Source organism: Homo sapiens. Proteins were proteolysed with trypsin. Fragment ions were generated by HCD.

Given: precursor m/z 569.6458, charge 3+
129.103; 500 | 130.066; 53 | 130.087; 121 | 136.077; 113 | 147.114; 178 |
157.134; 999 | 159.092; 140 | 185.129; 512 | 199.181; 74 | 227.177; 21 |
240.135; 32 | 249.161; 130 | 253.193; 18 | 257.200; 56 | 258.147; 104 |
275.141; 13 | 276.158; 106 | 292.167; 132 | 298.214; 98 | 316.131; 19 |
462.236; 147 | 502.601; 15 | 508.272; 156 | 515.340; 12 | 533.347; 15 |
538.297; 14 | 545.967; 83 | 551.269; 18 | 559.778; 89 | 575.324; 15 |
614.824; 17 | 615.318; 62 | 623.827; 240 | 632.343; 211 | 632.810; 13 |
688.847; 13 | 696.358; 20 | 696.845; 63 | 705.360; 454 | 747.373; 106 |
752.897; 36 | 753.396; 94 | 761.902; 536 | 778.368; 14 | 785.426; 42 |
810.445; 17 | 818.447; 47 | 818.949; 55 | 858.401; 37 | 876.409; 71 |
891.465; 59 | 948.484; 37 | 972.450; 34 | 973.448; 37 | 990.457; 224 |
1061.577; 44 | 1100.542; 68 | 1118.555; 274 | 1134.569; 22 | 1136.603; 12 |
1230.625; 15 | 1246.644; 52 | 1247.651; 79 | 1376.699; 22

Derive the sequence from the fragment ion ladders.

From precursor m/z 569.6458 and charge 3+, the neutral mass comes to 1705.916 Da.

We read the y series from the C-terminus, starting from water plus a proton (19.018):
y1 147.114: +128.096 = K
y2 276.158: +129.044 = E
y3 462.236: +186.078 = W
y4 575.324: +113.088 = L/I
y5 632.343: +57.019 = G
y6 747.373: +115.030 = D
y7 876.409: +129.036 = E
y8 990.457: +114.048 = N
y9 1118.555: +128.098 = K
y10 1246.644: +128.089 = K
MH+ - last y ion: 460.28 = an unresolved gap

b series, N-terminal residue first, counted from a proton (1.007):
b2 185.129: +184.122 = possibly A + L/I
b3 298.214: +113.085 = L/I

Between the cleavages of b 298.214 and y 1246.644, by the precursor mass: 163.07 = Y

Putting the steps together: <184.122>LYKKNEDGLWEK. This is not a full sequence. L = Leu or Ile.

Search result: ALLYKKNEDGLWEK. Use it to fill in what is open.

AL weighs 184.121, for the gap of 184.122.
Total: 1705.904 Da calculated, 1705.916 Da from the precursor.

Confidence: 99%
What each peak is: y1-H2O 129.10, y2-NH3^2 130.07, y1-NH3 130.09, imm(Y) 136.08, y1 147.11, a2 157.13, imm(W) 159.09, b2 185.13, int. LL-CO 199.18, int. LL 227.18, int. KK 257.20, y2-H2O 258.15, y2 276.16, int. YK 292.17, b3 298.21, int. WE 316.13, y3 462.24, y12^3 508.27, int. LYKK 533.35, b9^2 538.30, y13^3 545.97, y9-NH3^2 551.27, y9^2 559.78, y4 575.32, y5-NH3 615.32, y10^2 623.83, y5 632.34, y11-H2O^2 696.36, y11-NH3^2 696.85, y11^2 705.36, y6 747.37, y12-H2O^2 752.90, y12-NH3^2 753.40, y12^2 761.90, y13^2 818.45, y13^2 isotope 818.95, y7-H2O 858.40, y7 876.41, y8-H2O 972.45, y8-H2O isotope 973.45, y8 990.46, y9-H2O 1100.54, y9 1118.56, y10 1246.64, y10 isotope 1247.65